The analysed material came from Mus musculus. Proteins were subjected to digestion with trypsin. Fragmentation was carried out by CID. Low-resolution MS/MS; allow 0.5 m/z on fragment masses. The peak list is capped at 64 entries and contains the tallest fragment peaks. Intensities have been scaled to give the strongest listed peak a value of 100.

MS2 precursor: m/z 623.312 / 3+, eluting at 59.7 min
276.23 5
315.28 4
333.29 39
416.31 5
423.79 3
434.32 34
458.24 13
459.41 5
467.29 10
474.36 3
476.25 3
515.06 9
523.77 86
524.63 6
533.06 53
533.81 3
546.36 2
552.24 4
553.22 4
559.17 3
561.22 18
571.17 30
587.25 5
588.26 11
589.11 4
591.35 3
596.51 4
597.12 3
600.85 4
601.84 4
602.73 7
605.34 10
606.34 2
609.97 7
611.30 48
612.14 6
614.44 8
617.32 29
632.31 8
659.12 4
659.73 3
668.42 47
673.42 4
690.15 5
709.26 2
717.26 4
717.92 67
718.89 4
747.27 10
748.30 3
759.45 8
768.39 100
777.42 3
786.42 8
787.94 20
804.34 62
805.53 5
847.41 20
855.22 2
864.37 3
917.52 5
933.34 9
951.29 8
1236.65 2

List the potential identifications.
1. (+229.16)-SGDNSSSSLGDVVTGTR (confident)

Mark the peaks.
276.23: y2; 333.29: y3; 434.32: y4; 632.31: y6; 747.27: y7; 804.34: y8; 917.52: y9; 546.36: y11(2+); 777.42: b6; 864.37: b7; 951.29: b8; 476.25: b8(2+); 561.22: b10(2+); 1236.65: b11; 668.42: b12(2+); 717.92: b13(2+); 768.39: b14(2+); 933.34: b8-H2O; 467.29: b8-H2O(2+); 523.77: b9-H2O(2+); 787.94: b15-H2O(2+); 533.06: y5 or b9(2+); 847.41: b16(2+) or b7-NH3; 617.32: p-H2O(3+); 748.30: y7+i; 805.53: y8+i

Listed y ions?
y2, y3, y4, y6, y7, y8, y9 and y11.